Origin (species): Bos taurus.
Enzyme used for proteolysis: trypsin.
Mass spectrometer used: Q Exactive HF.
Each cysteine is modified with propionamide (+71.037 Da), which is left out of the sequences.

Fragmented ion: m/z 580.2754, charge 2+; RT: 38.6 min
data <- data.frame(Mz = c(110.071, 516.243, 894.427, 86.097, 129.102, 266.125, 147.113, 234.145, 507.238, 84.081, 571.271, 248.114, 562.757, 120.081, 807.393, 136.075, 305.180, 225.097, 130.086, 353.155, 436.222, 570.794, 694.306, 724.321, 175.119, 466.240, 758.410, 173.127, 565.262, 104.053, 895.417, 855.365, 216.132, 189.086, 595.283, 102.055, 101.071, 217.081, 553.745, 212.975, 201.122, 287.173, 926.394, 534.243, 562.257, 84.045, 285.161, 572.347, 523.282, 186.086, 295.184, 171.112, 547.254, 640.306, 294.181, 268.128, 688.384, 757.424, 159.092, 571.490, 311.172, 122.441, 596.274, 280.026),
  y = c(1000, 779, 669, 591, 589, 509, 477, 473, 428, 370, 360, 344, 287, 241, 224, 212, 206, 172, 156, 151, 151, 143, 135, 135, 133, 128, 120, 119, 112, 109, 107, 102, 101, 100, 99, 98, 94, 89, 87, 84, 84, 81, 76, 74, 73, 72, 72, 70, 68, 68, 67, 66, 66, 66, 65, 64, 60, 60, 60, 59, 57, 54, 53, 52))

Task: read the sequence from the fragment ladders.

The 2+ precursor at m/z 580.2754 corresponds to a neutral mass of 1158.536 Da.

Start at 19.018 (water plus a proton) and follow the y series from the C-terminus:
y1 147.113: +128.095 = K
y2 234.145: +87.032 = S
y3 305.180: +71.035 = A
y4 436.222: +131.042 = M
y5 565.262: +129.040 = E
y6 694.306: +129.044 = E
y7 807.393: +113.087 = L/I
y8 894.427: +87.034 = S
Delta mass, final y ion to intact peptide (MH+): 265.12 = a mass that would fit H + Q

b ladder from the N-terminus, baseline proton = 1.007:
b? 266.125: +265.118 = a mass that would fit H + Q
b? 353.155: +87.030 = S
b? 466.240: +113.085 = L/I
b? 595.283: +129.043 = E
b? 724.321: +129.038 = E
b? 855.365: +131.044 = M
b? 926.394: +71.029 = A
Last b ion to whole peptide (MH+, less water): 215.14 = a mass that would fit K + S

Partial sequence: (265.118 Da)SLEEMASK. Read L as L or I.

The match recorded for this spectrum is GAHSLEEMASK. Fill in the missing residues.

The gap of 265.118 is GAH, calculated 265.117.
Calculated mass 1158.534 Da; observed 1158.536 Da.

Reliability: 99%
Assigned peaks: 84.045 is imm. E-H2O; 84.081 is imm. K-NH3; 86.097 is imm. L/I; 101.071 is a2; 102.055 is imm. E; 104.053 is imm. M; 110.071 is imm. H; 129.102 is y1-H2O; 130.086 is y1-NH3; 147.113 is y1; 173.127 is internal SL-CO; 201.122 is internal SL; 216.132 is y2-H2O; 225.097 is internal HS; 234.145 is y2; 248.114 is b3-H2O; 266.125 is b3; 287.173 is y3-H2O; 305.180 is y3; 353.155 is b4; 436.222 is y4; 466.240 is b5; 507.238 is y9-H2O 2+; 516.243 is y9 2+; 547.254 is y5-H2O; 565.262 is y5; 571.271 is precursor-H2O 2+; 595.283 is b6; 694.306 is y6; 724.321 is b7; 807.393 is y7; 855.365 is b8; 894.427 is y8; 926.394 is b9